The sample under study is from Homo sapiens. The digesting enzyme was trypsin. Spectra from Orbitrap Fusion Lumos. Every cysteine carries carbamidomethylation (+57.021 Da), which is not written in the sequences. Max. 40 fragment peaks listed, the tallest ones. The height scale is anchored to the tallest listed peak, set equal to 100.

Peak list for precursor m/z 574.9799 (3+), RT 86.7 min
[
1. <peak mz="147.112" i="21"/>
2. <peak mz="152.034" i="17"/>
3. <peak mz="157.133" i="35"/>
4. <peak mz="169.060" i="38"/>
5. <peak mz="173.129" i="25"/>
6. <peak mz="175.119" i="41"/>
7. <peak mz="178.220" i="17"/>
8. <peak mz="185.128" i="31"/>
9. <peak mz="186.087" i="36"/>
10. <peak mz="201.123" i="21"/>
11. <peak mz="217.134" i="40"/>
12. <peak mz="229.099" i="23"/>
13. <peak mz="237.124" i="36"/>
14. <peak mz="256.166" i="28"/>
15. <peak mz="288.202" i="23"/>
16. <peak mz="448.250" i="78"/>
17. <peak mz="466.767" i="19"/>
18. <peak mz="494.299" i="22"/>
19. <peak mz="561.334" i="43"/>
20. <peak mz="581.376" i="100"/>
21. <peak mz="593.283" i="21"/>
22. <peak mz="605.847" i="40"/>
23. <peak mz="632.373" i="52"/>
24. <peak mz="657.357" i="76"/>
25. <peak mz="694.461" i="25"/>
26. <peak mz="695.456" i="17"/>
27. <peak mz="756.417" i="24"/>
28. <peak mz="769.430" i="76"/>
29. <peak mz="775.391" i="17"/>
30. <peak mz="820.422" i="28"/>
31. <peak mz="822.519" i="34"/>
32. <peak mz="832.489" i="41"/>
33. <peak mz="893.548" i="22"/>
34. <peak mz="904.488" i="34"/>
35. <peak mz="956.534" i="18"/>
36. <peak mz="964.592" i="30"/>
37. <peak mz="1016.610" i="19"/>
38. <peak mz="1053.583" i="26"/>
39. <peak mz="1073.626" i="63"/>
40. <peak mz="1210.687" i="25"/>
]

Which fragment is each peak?
175.119: y1
448.250: y4
561.334: y5
632.373: y6
832.489: y8
1016.610: y10
1073.626: y11
1210.687: y12
605.847: y12++
769.430: y15++
186.087: b2
169.060: b2-NH3
173.129: internal-LS-CO
201.123: internal-LS
229.099: internal-PM
593.283: internal-PMVHGA

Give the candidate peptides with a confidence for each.
GQPMVHGALSLALSSVR
Certainty: very high
Next best: nothing close
Likely co-fragmented peptide: ALAAQLPVLPR [z=2] - b2 185.128, b3 256.166, y5 581.376, y6 694.461, y7 822.519, y9 964.592